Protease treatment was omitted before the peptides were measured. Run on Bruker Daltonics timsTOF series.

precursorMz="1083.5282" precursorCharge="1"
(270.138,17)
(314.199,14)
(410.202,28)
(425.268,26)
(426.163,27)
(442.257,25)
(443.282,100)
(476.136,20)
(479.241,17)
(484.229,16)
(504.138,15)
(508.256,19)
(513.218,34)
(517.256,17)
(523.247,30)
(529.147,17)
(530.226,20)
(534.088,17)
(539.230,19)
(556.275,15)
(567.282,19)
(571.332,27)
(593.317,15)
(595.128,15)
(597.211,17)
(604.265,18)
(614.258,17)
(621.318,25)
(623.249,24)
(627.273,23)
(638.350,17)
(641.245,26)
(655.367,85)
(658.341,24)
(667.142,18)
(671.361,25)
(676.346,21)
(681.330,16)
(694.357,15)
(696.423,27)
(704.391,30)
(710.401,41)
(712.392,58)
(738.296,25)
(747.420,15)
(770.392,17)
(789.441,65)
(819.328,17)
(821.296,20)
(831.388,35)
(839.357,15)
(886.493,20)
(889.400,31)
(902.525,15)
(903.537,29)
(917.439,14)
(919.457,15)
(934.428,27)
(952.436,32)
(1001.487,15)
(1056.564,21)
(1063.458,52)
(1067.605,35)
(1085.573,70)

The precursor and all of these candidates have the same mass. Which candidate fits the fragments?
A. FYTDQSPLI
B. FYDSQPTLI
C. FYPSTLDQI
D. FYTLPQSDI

Option B: FYDSQPTLI.

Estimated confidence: 99%
Identified fragments:
y(4): 443.282
y(5): 571.332
b(3): 426.163
b(4): 513.218
b(5): 641.245
b(6): 738.296
b(7): 839.357
b(8): 952.436
y(4)-H2O: 425.268
y(8)-NH3: 919.457
b(5)-H2O: 623.249
b(8)-H2O: 934.428